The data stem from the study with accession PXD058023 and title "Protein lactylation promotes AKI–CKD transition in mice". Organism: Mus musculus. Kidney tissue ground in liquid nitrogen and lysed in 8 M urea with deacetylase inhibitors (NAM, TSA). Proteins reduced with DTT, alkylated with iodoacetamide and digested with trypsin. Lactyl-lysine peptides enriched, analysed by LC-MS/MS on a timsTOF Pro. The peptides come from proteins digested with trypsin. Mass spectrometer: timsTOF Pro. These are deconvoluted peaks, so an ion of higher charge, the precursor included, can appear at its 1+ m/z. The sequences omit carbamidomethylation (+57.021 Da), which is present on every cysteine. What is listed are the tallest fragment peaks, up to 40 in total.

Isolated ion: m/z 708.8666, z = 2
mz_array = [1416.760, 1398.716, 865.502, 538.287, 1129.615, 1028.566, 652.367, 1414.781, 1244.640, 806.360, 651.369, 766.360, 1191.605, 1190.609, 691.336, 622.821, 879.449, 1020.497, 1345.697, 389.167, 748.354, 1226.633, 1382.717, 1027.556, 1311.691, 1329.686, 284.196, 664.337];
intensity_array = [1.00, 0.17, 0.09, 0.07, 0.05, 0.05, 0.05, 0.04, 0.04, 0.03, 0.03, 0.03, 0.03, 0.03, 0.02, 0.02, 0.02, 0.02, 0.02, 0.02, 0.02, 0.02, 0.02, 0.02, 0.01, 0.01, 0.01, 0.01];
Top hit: ATDTYK[hydroxyisobutyryl]LYVEK - 0.90
Mods: hydroxyisobutyrylation on K6
Calculated mass: 1415.7184 Da
Precursor mass error: +0.2 ppm
Explained intensity: 26%
Bond coverage: 7 of 10
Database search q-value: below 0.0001
Protein match: F-BAR domain only protein 2 (Fcho2, Q3UQN2)
Location: 173-183
Organism: Mus musculus
Precursor neutral mass: 1415.719 Da
Residues whose order the peaks leave open: Y8-K11
Fragment annotation:
538.29: y4
651.37: y5
865.50: y6
1028.57: y7
1129.62: y8
1244.64: y9
622.82: y9++
1345.70: y10
389.17: b4
766.36: b6
879.45: b7
1226.63: y9-H2O
664.34: y10-H2O++
748.35: b6-H2O